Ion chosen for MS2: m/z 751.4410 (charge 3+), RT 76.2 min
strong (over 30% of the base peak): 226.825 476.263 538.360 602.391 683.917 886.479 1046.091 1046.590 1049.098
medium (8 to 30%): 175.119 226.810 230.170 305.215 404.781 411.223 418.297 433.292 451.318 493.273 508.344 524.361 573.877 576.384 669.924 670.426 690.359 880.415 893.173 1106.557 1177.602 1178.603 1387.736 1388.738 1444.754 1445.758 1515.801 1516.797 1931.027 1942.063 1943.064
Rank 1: (tmtpro)-K(tmtpro)AGPLAGYPVVDMGIR [0.99]
Modified residues: a TMTpro tag on the N-terminus and a TMTpro tag on K1
Formula: C90[13C]14H172N22[15N]4O26S
Monoisotopic mass: 2251.3008 Da
Cleavages seen: 10 of 15
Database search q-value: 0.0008
Neutral mass: 2251.301 Da
Termini: one end was not made by the enzyme
Assignments: y_1 = 175.119, intact tag = 305.215, b_2++ = 404.781, internal PVVD = 411.223, b_3++ = 433.292, y_4 = 476.263, b_5++ = 538.360, b_6++ = 573.877, b_7++ = 602.391, b_8++ = 683.917, y_6 = 690.359, y_8 = 886.479, y_10 = 1106.557, y_11 = 1177.602, y_11 iso1 = 1178.603, y_13 = 1387.736, y_13 iso1 = 1388.738, y_14 = 1444.754, y_14 iso1 = 1445.758, y_15 = 1515.801, y_15 iso1 = 1516.797

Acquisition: The protein sample was treated with trypsin for digestion. Measurements were performed with Orbitrap Fusion Lumos as the instrument.